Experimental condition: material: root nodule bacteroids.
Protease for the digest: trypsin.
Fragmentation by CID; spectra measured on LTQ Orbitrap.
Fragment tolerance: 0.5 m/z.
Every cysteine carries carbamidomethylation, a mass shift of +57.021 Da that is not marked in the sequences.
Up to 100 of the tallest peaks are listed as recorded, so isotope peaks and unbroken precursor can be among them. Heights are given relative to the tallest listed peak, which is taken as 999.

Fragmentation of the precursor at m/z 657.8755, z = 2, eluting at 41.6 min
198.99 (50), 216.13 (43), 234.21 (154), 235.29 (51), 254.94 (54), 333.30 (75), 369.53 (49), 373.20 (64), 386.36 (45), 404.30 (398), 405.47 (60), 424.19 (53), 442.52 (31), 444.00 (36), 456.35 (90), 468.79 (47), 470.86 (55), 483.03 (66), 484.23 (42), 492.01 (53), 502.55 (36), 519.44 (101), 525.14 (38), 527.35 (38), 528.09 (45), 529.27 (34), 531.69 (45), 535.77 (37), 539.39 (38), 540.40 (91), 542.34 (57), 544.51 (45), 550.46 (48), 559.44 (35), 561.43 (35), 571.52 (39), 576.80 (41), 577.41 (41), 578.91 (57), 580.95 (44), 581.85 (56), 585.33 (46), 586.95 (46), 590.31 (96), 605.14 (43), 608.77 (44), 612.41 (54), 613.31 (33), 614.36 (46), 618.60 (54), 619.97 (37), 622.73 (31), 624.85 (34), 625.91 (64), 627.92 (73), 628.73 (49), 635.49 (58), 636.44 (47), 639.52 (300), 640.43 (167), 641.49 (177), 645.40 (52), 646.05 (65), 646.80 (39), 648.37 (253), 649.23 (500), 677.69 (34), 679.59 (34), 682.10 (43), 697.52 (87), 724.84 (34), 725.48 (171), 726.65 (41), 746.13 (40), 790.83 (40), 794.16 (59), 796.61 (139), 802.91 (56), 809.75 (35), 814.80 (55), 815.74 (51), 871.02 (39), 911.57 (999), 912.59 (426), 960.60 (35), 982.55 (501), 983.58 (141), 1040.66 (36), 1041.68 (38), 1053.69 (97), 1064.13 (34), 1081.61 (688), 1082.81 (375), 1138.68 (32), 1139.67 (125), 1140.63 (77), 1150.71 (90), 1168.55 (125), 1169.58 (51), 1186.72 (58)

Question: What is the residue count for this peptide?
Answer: 12 amino acid residues.

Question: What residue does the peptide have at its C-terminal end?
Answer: That is lysine (K).

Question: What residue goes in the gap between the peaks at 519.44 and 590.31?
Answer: A difference of 70.87 is observed; it matches alanine (A), residue mass 71.04.

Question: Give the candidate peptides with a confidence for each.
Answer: VVREQIADAVSK
Probability: 0.99

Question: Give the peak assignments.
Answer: {"216.13": "y2-H2O", "234.21": "y2", "333.30": "y3", "404.30": "y4", "405.47": "y4 iso1", "456.35": "a4", "519.44": "y5", "590.31": "y6", "612.41": "b5", "649.23": "p-H2O²⁺", "697.52": "a6", "725.48": "b6", "726.65": "b6 iso1", "796.61": "b7", "911.57": "b8", "912.59": "b8 iso1", "960.60": "y9", "982.55": "b9", "983.58": "b9 iso1", "1053.69": "a10", "1081.61": "b10", "1082.81": "b10 iso1", "1150.71": "b11-H2O", "1168.55": "b11", "1169.58": "b11 iso1"}

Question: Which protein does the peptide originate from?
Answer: Aldehyde dehydrogenase family protein (GFL91_32355, A0A8I2KIG3, Rhizobium leguminosarum), residues 313 to 324 (shared; other genes: 1).

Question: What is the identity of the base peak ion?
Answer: m/z 911.57 = b8; the first 8 residues (VVREQIAD), charge 1+.

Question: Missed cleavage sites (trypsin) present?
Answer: 1, namely after R3.

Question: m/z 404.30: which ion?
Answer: The ion y4 accounts for m/z 404.30: the last 4 residues (AVSK), charge 1+.